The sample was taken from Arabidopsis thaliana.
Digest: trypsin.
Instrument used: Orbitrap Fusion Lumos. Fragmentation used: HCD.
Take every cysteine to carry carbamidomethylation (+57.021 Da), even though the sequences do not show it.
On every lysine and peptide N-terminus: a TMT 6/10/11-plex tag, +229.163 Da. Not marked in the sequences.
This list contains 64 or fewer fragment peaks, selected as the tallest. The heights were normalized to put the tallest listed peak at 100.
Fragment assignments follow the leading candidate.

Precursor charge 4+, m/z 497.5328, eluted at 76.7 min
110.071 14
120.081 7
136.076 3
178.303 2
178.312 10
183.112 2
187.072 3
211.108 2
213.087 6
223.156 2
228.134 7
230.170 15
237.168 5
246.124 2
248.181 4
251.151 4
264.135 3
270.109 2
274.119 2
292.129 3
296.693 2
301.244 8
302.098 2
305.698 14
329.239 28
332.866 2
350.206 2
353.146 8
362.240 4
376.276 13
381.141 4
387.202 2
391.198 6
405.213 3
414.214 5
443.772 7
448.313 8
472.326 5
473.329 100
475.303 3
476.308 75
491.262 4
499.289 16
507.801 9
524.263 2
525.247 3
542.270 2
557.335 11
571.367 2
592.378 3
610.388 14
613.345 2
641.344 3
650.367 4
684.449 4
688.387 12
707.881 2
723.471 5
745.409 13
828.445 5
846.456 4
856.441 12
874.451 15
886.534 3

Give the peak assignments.
376.28 = y1 +K; 473.33 = y2 +P; 237.17 = y2^2+; 610.39 = y3 +H; 305.70 = y3^2+; 723.47 = y4 +L; 362.24 = y4^2+; 886.53 = y5 +Y; 443.77 = y5^2+; 507.80 = y6^2+ +Q; 557.34 = y7^2+ +V; 650.37 = y9^2+ +GE; 707.88 = y10^2+ +N(+0.98); 329.24 = b1 +V; 476.31 = b2 +F; 688.39 = b4 +PN(+0.98); 745.41 = b5 +G; 874.45 = b6 +E; 592.38 = y3-H2O; 499.29 = y6-NH3^2+; 613.35 = y8-NH3^2+; 856.44 = b6-H2O; 301.24 = a1; 448.31 = a2; 846.46 = a6; 187.07 = internal-GE; 213.09 = internal-PN(+0.98); 223.16 = internal-LH-CO; 228.13 = internal-VQ; 251.15 = internal-LH; 264.14 = internal-QY-CO; 270.11 = internal-PN(+0.98)G; 292.13 = internal-QY; 302.10 = internal-N(+0.98)GE; 391.20 = internal-VQY; 405.21 = internal-QYL; 414.21 = internal-YLH; 542.27 = internal-QYLH; 110.07 = immonium H; 120.08 = immonium F; 136.08 = immonium Y; 230.17 = intact tag

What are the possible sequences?
VFPN(+0.98)GEVQYLHPK 0.99